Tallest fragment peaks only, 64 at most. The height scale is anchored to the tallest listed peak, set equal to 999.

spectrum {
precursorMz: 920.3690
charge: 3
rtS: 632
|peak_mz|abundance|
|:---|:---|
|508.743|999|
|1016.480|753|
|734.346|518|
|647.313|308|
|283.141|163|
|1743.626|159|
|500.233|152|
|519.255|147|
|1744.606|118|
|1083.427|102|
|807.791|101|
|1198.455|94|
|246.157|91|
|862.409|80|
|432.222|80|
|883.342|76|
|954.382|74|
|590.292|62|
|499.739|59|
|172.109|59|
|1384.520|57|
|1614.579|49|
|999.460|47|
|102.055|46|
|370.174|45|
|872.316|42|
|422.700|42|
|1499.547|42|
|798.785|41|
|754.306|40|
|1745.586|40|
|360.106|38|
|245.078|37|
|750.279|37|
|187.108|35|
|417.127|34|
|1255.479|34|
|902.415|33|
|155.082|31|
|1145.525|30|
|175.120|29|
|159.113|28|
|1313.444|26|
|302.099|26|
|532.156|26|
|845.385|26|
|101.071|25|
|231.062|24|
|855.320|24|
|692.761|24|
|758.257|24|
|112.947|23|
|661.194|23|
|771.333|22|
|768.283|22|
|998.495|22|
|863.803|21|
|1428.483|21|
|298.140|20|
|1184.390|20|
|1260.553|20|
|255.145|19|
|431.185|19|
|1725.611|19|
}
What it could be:
  VSEDGEHEAEDGEDDEPGQSGASGEAR - 99%
Mods: none
Chemical formula: C106H159N33O54
Bonds covered: 19 of 26
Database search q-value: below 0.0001
Protein: Amphi-Trp domain-containing protein (DVU_3217, Q726D6)
Residues: 73-99
Species: Nitratidesulfovibrio vulgaris
Neutral mass: 2758.085 Da
Labelled peaks: 175.120 (y1), 246.157 (y2), 432.222 (y4), 519.255 (y5), 590.292 (y6), 647.313 (y7), 734.346 (y8), 862.409 (y9), 1016.480 (y11), 508.743 (y11++), 1145.525 (y12), 1260.553 (y13), 187.108 (b2), 754.306 (b7), 883.342 (b8), 954.382 (b9), 1083.427 (b10), 1198.455 (b11), 1255.479 (b12), 1384.520 (b13), 692.761 (b13++), 1499.547 (b14), 750.279 (b14++), 1614.579 (b15), 807.791 (b15++), 1743.626 (b16), 872.316 (b16++), 845.385 (y9-NH3), 422.700 (y9-H2O++), 999.460 (y11-NH3), 499.739 (y11-H2O++), 500.233 (y11-NH3++), 298.140 (b3-H2O), 798.785 (b15-H2O++), 1725.611 (b16-H2O), 159.113 (a2), 155.082 (PG internal), 231.062 (DD internal), 245.078 (ED internal), 283.141 (PGQ internal), 302.099 (EDG internal), 360.106 (EDD internal), 370.174 (PGQS internal), 417.127 (DGED internal), 101.071 (imm(Q)), 102.055 (imm(E))

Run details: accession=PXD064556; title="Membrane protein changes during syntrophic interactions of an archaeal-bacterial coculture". Organisms in this study: Nitratidesulfovibrio vulgaris str. Hildenborough and Methanococcus maripaludis S2. Recorded for this sample: material: whole cells; medium: CCMA medium, anaerobic, 37 °C; time: stationary phase. Digest: trypsin. Fragmentation: HCD; instrument: Orbitrap Exploris 480.